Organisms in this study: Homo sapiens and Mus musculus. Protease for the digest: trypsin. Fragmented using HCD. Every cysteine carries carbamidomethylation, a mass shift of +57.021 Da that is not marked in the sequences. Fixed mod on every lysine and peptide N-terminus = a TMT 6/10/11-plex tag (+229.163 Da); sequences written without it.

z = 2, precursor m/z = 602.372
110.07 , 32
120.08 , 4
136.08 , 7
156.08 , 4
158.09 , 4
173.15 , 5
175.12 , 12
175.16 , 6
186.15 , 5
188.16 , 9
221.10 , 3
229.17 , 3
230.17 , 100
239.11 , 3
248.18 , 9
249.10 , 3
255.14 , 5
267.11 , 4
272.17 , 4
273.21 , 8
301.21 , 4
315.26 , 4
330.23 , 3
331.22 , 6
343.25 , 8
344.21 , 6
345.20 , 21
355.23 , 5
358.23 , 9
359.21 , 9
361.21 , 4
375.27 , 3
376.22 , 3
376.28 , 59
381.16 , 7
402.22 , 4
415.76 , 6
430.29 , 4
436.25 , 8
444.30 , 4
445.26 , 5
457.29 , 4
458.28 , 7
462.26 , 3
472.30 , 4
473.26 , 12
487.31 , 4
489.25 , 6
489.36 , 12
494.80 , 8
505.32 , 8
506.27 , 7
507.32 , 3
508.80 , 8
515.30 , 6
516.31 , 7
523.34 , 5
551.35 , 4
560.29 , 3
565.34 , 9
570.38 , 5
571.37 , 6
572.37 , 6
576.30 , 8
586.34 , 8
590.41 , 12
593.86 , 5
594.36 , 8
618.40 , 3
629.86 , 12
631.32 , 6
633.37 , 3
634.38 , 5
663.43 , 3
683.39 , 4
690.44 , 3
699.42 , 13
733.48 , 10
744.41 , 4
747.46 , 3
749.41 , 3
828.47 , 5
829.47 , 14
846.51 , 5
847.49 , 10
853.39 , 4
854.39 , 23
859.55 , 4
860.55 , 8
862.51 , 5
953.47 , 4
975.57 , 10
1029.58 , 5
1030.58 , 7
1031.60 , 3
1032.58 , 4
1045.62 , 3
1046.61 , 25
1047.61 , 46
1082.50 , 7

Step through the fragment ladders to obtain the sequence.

The precursor at m/z 602.372 with charge 2+ has a neutral mass of 1202.729 Da.

Start at 19.018 (water plus a proton) and follow the y series from the C-terminus:
y1 376.28: +357.26 = K(+229.16)
y2 505.32: +129.04 = E
y3 618.40: +113.08 = L/I
y? 859.55: +241.15 = a gap that may be L/I + Q (this step gives no order)
From the final y ion to the whole peptide (MH+): 344.19 = D with the terminal +229.16

The b series goes from the N-terminus, and its starting value is a proton (1.007):
b1 345.20: +344.19 = D with the terminal +229.16
b2 402.22: +57.02 = G
b3 515.30: +113.08 = L/I
b4 586.34: +71.04 = A
b5 699.42: +113.08 = L/I
b6 828.47: +129.05 = E
Gap from the last b ion to MH+ - H2O: 357.26 = K(+229.16)

DGLALEK matches; calculated mass 1202.728 Da. The mass differences alone cannot distinguish L from I.

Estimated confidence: fairly high
What each peak is:
cleaved tag	230.17
b1	345.20
y1	376.28
b2	402.22
a3	487.31
y2	505.32
b3	515.30
b4	586.34
precursor-NH3++	593.86
y3	618.40
b5	699.42
b6	828.47
y6	859.55